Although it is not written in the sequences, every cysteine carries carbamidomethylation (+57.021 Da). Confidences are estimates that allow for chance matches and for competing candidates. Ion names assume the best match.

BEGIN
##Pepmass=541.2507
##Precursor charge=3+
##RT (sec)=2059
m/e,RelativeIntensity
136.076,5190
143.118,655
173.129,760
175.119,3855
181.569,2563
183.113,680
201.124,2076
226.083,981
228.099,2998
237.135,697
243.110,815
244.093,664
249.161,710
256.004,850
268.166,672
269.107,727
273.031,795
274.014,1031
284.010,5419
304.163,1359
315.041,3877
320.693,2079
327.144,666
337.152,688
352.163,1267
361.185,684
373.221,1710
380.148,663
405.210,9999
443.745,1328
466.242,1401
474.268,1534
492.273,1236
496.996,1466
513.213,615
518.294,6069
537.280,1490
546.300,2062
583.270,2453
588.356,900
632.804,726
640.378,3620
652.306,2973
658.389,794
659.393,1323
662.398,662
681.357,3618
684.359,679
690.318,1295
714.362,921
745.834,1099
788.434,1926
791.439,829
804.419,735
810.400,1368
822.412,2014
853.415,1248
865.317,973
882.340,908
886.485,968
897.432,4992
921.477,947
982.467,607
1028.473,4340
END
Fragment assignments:
- y1+, 175.119
- y2+, 304.163
- y3+, 405.210
- y4+, 518.294
- y5+, 681.357
- y6+, 810.400
- y7+, 897.432
- y8+, 1028.473
- y9++, 583.270
- y10++, 632.804
- y11++, 690.318
- b2+, 243.110
- y12-NH3++, 745.834
- b2-NH3+, 226.083
- internal-VH, 237.135
- internal-QD, 244.093
- internal-HM, 269.107
- internal-DVH, 352.163
- internal-SEY, 380.148
- imm Y, 136.076
Best match: NQDVHMSEYITER, almost certain, 99%
Modifications: none; Chemical formula: C67H104N20O25S; Calculated mass: 1620.7202 Da; Precursor error: +6.2 ppm; Share of listed intensity explained: 45%; Cleavages seen: 11 of 12; Protein: MAP kinase kinase PBS2 (PBS2, P08018); Location: 628-640; Observed mass: 1620.730 Da

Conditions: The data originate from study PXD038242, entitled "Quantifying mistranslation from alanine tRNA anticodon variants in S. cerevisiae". Source organism: Saccharomyces cerevisiae. Sample details: material: cells; medium: medium lacking leucine and uracil. Proteins were subjected to digestion with trypsin. Acquired on Orbitrap Eclipse with HCD.